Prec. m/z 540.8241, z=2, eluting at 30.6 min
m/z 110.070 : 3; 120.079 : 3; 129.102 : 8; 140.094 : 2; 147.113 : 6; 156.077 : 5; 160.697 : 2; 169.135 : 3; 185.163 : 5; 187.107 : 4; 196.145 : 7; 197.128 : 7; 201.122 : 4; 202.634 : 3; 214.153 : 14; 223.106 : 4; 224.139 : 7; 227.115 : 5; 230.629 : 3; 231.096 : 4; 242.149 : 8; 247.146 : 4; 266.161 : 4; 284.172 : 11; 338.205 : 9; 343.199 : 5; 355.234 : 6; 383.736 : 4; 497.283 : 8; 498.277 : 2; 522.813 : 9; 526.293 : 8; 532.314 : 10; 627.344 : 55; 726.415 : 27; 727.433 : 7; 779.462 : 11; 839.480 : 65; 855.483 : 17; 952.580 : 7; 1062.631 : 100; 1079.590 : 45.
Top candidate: QLLVTIEHK, almost certain, 99%
Modifications: none | Elemental formula: C49H85N13O14 | Calculated mass: 1079.6339 Da | Matched intensity: 37% | Cleavages seen: 7 of 8 | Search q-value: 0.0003 | Protein's organism: Drosophila melanogaster | Observed mass: 1079.634 Da | Stretches of unproven order: I6-E7
Peak annotations:
m/z 110.070: imm(H)
m/z 129.102: y1-H2O
m/z 147.113: y1
m/z 214.153: a2
m/z 224.139: b2-H2O
m/z 242.149: b2
m/z 266.161: y2-H2O
m/z 284.172: y2
m/z 338.205: b3-NH3
m/z 355.234: b3
m/z 526.293: y4
m/z 532.314: p-NH3^2
m/z 627.344: y5
m/z 726.415: y6
m/z 779.462: b7-H2O
m/z 952.580: y8

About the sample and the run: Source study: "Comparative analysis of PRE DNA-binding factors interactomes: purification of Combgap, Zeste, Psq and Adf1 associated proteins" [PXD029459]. Source organism: Drosophila melanogaster. Experimental condition: strain: S2 cells; material: nuclear extract; extract: immunoprecipitation eluate. Cleaved with trypsin. Note that the instrument was Orbitrap Fusion Lumos.